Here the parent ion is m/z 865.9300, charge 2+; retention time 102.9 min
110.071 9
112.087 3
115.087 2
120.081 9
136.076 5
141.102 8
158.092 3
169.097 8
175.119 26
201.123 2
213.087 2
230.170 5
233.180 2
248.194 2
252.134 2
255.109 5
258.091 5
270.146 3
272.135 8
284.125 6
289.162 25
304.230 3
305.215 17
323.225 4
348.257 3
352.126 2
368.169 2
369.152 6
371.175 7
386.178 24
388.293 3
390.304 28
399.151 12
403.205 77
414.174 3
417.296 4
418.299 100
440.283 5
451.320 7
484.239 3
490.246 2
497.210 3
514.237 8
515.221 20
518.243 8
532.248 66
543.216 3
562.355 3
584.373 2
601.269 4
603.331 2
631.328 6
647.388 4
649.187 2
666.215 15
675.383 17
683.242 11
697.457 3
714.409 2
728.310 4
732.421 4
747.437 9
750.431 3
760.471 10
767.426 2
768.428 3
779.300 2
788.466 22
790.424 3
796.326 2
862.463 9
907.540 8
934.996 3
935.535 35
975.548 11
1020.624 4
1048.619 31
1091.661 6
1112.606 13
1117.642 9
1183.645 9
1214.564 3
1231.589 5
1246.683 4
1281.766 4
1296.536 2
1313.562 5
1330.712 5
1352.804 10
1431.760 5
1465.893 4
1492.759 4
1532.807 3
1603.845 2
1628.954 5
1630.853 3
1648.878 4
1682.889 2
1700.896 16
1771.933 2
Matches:
* [TMTpro]-LPC[Carbamidomethyl]IFIC[Trioxidation]ENNR - 90%
Modified residues: a TMTpro tag on the N-terminus, carbamidomethylation on C3 and trioxidation on C7 | Elemental formula: C67[13C]7H120N18[15N]2O23S2 | Precursor mass error: +0.1 ppm | Precursor neutral mass: 1729.845 Da
Annotation:
175.119: y1
289.162: y2
403.205: y3
532.248: y4
683.242: y5
796.326: y6
1313.562: y10
418.299: b1
675.383: b3
788.466: b4
935.535: b5
1048.619: b6
158.092: y1-NH3
272.135: y2-NH3
386.178: y3-NH3
514.237: y4-H2O
515.221: y4-NH3
666.215: y5-NH3
779.300: y6-NH3
1296.536: y10-NH3
390.304: a1
647.388: a3
760.471: a4
907.540: a5
1020.624: a6
258.091: int(PC[Carbamidomethyl])
371.175: int(PC[Carbamidomethyl]I)
518.243: int(PC[Carbamidomethyl]IF)
631.328: int(PC[Carbamidomethyl]IFI)
112.087: imm R-NH3
120.081: imm F
305.215: intact tag

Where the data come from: Organism(s): Rattus norvegicus. Peptides were generated by digestion with trypsin. Acquired on Q Exactive HF.